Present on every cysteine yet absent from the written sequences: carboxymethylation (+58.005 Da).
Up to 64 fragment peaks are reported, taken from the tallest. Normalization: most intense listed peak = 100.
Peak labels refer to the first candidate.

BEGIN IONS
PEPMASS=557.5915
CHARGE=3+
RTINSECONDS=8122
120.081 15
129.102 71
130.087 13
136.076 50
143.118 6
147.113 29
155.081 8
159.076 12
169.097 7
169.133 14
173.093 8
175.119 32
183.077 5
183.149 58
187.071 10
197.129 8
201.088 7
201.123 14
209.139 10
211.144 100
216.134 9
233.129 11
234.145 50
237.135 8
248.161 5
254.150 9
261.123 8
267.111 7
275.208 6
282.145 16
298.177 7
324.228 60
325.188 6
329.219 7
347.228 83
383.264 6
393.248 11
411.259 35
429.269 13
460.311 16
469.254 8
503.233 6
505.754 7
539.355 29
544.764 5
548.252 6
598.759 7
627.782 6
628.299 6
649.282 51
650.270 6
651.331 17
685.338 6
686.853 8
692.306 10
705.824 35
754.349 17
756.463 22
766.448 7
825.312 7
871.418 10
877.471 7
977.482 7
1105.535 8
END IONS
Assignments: y1 = 175.119 | y7 = 825.312 | y10++ = 598.759 | y11++ = 649.282 | y12++ = 705.824 | y13++ = 754.349 | y13+++ = 503.233 | b2 = 261.123 | a2 = 233.129 | immonium Y = 136.076
Best candidate: YPITQSRPGCYGDR
Match confidence: high, 90%
Theoretical neutral mass: 1669.7519 Da; Mass error: +0.5 ppm; Explained intensity: 20%; Cleavages seen: 6 of 13; Precursor neutral mass: 1669.753 Da; Order taken from the database: Q5-R7, P8-D13

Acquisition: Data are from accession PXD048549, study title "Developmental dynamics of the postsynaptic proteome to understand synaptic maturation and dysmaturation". Organisms in this study: Callithrix jacchus and Mus musculus. Sample details: health: normal; time: adult; extract: postsynaptic density fraction. Enzyme used for proteolysis: trypsin. Mass spectrometer Q Exactive HF-X, fragmentation HCD.